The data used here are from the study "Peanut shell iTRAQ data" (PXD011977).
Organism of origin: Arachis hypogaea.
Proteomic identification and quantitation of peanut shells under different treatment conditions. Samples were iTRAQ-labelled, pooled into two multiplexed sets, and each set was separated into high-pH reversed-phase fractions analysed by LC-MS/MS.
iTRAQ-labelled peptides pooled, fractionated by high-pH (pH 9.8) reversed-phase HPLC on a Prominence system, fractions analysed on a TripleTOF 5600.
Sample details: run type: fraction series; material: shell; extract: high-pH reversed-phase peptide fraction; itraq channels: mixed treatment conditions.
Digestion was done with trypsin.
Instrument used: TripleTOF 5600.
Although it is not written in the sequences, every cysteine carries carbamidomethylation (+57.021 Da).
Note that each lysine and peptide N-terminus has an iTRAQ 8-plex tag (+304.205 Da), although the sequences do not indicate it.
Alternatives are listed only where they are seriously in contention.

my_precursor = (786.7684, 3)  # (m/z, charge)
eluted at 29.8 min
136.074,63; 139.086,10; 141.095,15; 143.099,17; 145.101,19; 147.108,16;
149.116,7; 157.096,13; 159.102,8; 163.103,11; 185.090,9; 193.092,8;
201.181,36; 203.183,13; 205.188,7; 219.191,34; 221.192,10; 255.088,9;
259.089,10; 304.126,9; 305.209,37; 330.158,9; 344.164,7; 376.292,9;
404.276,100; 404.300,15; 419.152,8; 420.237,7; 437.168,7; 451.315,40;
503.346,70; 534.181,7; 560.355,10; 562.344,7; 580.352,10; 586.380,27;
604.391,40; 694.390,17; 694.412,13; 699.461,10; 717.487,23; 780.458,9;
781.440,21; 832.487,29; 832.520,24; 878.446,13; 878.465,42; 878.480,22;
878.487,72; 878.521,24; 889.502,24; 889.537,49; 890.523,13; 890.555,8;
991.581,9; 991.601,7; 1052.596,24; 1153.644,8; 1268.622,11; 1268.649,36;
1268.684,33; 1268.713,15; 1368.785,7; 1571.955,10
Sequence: VVTIDGYTDVLPSNEK (very strong, 99%)
Modifications: only the fixed ones; Monoisotopic mass: 2357.2940 Da; Precursor mass error: -4.5 ppm; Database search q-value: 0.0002; Observed mass: 2357.283 Da
Assigned peaks: 136.074: imm(Y) | 376.292: a1 | 404.276: b1 | 437.168: internal DGYT | 451.315: y1 | 503.346: b2 | 562.344: y2-H2O | 580.352: y2 | 586.380: b3-H2O | 604.391: b3 | 694.412: y3 | 699.461: b4-H2O | 717.487: b4 | 781.440: y4 | 832.520: b5 | 878.487: y5 | 889.537: b6 | 991.581: y6 | 1052.596: b7 | 1153.644: b8 | 1268.684: b9